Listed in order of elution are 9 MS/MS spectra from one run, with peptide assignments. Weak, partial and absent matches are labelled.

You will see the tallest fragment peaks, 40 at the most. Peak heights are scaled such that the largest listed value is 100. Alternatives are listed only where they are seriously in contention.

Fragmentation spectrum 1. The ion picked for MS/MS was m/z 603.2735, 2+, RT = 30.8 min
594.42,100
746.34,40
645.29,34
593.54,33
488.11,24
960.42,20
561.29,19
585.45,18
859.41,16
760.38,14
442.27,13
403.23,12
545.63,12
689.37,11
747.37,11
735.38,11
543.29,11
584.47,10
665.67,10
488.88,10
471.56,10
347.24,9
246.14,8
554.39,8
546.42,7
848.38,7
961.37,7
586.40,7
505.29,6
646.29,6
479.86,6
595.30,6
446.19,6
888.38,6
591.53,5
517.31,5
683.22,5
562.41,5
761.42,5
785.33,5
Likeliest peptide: C[Propionamide]ATITPDEER, probability 40% or anything else, probability 60%
Measured neutral mass: 1204.532 Da
Assigned peaks: [(594.42, "prec-18(2+)"), (746.34, "y6"), (645.29, "y5"), (960.42, "y8"), (561.29, "b5"), (859.41, "y7"), (442.27, "b4-18"), (747.37, "y6 13C"), (543.29, "b5-18"), (347.24, "b3"), (246.14, "b2"), (961.37, "y8 13C"), (646.29, "y5 13C"), (562.41, "b5 13C")]

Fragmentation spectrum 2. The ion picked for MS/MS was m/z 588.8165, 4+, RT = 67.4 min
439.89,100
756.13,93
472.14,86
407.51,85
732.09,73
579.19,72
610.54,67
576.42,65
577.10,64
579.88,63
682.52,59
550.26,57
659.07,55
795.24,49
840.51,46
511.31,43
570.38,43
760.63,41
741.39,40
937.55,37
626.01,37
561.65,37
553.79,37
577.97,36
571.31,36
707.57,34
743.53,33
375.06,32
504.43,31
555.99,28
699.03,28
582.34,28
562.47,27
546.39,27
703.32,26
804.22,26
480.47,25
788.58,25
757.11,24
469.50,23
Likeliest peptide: FEEATRPPPPPPPPPPPSLTTK via the M+2 peak, probability 85% or anything else, probability 15%
PTMs: none; Bonds covered: 6 of 21; Measured neutral mass: 2351.237 Da (M+2 peak); Order not shown by the fragments: F1-P7, P16-K22
Assigned peaks: [(756.13, "b14(2+)"), (610.54, "b11(2+)"), (659.07, "b12(2+)"), (840.51, "y8"), (760.63, "y15(2+)"), (937.55, "y9"), (707.57, "b13(2+)"), (743.53, "y7"), (703.32, "y14-18(2+) or y14-17(2+)"), (804.22, "b15(2+)"), (469.50, "y9(2+)")]

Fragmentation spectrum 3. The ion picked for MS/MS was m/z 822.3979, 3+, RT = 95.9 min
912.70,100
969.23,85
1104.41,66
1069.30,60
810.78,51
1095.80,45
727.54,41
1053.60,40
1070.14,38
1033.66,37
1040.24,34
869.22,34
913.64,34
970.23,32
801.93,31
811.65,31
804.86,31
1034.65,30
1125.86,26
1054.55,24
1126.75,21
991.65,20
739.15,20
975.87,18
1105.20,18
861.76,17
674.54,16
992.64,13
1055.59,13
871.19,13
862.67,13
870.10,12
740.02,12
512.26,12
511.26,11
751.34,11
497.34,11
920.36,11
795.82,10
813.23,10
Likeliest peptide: unassigned
Measured neutral mass: 2464.172 Da

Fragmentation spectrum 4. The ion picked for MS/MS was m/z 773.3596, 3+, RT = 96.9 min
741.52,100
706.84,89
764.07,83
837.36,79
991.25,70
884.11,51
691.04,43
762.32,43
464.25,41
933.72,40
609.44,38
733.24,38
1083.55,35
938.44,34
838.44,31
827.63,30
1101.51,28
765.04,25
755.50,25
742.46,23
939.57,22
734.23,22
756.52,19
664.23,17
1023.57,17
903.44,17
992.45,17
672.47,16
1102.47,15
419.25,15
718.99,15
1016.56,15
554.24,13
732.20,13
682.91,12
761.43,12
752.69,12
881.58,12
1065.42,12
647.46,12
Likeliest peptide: WVHPEIDNPEYTPDSN[Deamidated]LYK, probability 85% or anything else, probability 15%
PTMs: deamidation on N16; Mass error: +1.3 ppm; Bonds covered: 5 of 18; Measured neutral mass: 2317.057 Da; Order not shown by the fragments: W1-I6, D7-N8, P9-E10, P13-K19
Assigned peaks: [(741.52, "b12(2+)"), (837.36, "y7"), (691.04, "b11(2+)"), (762.32, "b6"), (609.44, "b10(2+)"), (938.44, "y8"), (838.44, "y7 13C"), (1101.51, "y9"), (939.57, "y8 13C"), (664.23, "y11(2+)"), (1102.47, "y9 13C"), (419.25, "y7(2+)")]

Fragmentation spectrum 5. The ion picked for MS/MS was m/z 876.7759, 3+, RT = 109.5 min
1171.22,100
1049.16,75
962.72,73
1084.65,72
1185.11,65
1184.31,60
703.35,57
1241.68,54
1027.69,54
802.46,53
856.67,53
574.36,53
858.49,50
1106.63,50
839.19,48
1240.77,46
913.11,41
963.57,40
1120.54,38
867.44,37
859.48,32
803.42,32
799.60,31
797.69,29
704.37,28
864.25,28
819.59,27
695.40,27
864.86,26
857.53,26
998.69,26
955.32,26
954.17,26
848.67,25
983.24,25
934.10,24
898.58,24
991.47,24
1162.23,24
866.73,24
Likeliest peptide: LQVEHPVTEM[Oxidation]VTDTDLVEWQIK via the M+2 peak, probability 90%
PTMs: oxidation on M10; Bonds covered: 7 of 21; Measured neutral mass: 2627.306 Da (M+2 peak); Order not shown by the fragments: L1-E9, M10-D15, W19-Q20
Assigned peaks: [(962.72, "b17(2+)"), (1184.31, "b20(2+)"), (703.35, "y5"), (802.46, "y6"), (856.67, "b15(2+)"), (574.36, "y4"), (1240.77, "b21(2+)"), (913.11, "b16(2+)"), (797.69, "y13(2+)"), (898.58, "y7-17")]

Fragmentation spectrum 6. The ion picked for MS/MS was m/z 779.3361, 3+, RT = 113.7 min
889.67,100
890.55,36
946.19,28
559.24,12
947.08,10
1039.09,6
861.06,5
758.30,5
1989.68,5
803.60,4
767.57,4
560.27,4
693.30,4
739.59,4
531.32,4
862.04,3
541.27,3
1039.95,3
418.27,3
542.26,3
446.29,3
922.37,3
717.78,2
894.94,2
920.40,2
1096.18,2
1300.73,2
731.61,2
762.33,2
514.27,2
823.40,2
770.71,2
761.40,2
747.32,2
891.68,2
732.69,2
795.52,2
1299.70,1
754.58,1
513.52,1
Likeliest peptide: GSDWLGDQDAIHYMC[Carbamidomethyl]E[Methyl]EAPK, probability 25% or GSDWLGDQDAIHYMC[Carbamidomethyl]EE[Methyl]APK, probability 5% or anything else, probability 70%
Measured neutral mass: 2334.986 Da
Assigned peaks (best match): [(889.67, "y15(2+)"), (946.19, "y16(2+)"), (559.24, "b5"), (1039.09, "y17(2+)"), (861.06, "y14(2+)"), (803.60, "y13(2+)"), (560.27, "b5 13C"), (693.30, "y17(3+)"), (739.59, "y12(2+)"), (531.32, "a5"), (541.27, "b5-18"), (418.27, "a4"), (446.29, "b4"), (747.32, "y6")]

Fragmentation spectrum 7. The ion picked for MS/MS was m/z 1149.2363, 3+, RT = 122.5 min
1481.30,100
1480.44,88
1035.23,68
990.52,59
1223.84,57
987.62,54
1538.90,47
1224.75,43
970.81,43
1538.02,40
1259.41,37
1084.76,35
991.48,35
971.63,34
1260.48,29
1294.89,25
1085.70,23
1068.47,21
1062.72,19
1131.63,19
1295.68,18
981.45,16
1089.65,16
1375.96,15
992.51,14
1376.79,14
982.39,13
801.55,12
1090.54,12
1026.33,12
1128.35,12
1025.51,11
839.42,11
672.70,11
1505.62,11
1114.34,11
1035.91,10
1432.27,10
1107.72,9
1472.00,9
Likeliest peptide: ELQDPNC[Carbamidomethyl]AAFMVEPIQGEAGVVVPQEGYLRK via the M+1 peak, probability 90%
PTMs: carbamidomethylation on C7; Bonds covered: 12 of 30; Measured neutral mass: 3444.687 Da (M+1 peak); Order not shown by the fragments: E1-L2, P5-C7, F10-M11, P14-Q16, G17-V22, P24-K31
Assigned peaks: [(1480.44, "y27(2+)"), (1035.23, "y19(2+)"), (990.52, "y8"), (1223.84, "y22(2+)"), (970.81, "y18(2+)"), (1538.02, "y28(2+)"), (1259.41, "y23(2+)"), (1084.76, "y20(2+)"), (991.48, "y8 13C"), (1294.89, "y24(2+)"), (1068.47, "y29(3+)"), (981.45, "b9-18 or y27-18(3+)"), (1089.65, "y9"), (801.55, "y15(2+)"), (1090.54, "y9 13C"), (839.42, "b7-18"), (1505.62, "b13")]

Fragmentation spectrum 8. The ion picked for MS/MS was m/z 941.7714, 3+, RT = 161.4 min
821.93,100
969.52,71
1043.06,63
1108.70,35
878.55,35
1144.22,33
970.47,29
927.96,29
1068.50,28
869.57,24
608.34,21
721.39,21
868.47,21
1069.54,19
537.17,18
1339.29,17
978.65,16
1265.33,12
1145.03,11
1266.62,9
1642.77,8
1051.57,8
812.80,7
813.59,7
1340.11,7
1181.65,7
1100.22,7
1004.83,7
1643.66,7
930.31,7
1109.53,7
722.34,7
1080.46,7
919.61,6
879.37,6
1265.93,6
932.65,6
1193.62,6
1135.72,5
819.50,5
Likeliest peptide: STN[Deamidated]GDTFLGGEDFDNALVTFLANEFK, probability 75% or anything else, probability 25%
Measured neutral mass: 2822.292 Da
Assigned peaks: [(821.93, "b16(2+)"), (969.52, "y8"), (1043.06, "b20-18(2+)"), (1108.70, "b21(2+)"), (878.55, "b17(2+)"), (1144.22, "b22(2+)"), (970.47, "y8 13C"), (927.96, "b18(2+) or y16-18(2+)"), (1068.50, "y9"), (869.57, "b17-18(2+)"), (608.34, "y5"), (721.39, "y6"), (868.47, "y7"), (1069.54, "y9 13C"), (537.17, "y4"), (1339.29, "b25(2+)"), (978.65, "b19(2+)"), (1265.33, "b24(2+)"), (1642.77, "b16"), (1051.57, "y9-17"), (812.80, "b16-18(2+)"), (1181.65, "y10"), (1643.66, "b16 13C"), (722.34, "y6 13C"), (1080.46, "b11"), (819.50, "b8-18")]

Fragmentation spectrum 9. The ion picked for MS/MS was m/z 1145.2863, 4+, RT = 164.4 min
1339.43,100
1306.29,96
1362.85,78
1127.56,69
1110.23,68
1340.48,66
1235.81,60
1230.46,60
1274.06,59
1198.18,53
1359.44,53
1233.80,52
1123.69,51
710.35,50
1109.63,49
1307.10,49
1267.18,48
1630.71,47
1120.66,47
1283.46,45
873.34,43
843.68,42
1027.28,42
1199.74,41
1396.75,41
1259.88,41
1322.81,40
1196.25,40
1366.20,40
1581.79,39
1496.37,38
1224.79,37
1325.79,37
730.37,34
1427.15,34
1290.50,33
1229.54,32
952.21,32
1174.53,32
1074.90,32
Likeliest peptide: VSDTVVEPYNATLSVHQLVENTDETFC[Carbamidomethyl]IDNEALYDIC[Carbamidomethyl]FR via the M+1 peak, probability 55% or anything else, probability 45%
Measured neutral mass: 4577.116 Da (M+1 peak)
Assigned peaks: [(1359.44, "y34(3+)"), (710.35, "y5"), (1283.46, "y32(3+)"), (873.34, "y6"), (1027.28, "b19(2+)"), (1581.79, "b28(2+)"), (730.37, "b7")]

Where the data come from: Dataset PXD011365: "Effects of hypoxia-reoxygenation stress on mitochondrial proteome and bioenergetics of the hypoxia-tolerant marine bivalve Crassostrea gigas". Species: Magallana gigas. Sample details: material: gill mitochondria; extract: phosphoprotein-enriched mitochondrial proteins. Proteolytic enzyme: trypsin. Note that fragmentation was by CID. Fragment m/z values are accurate only to about 0.5.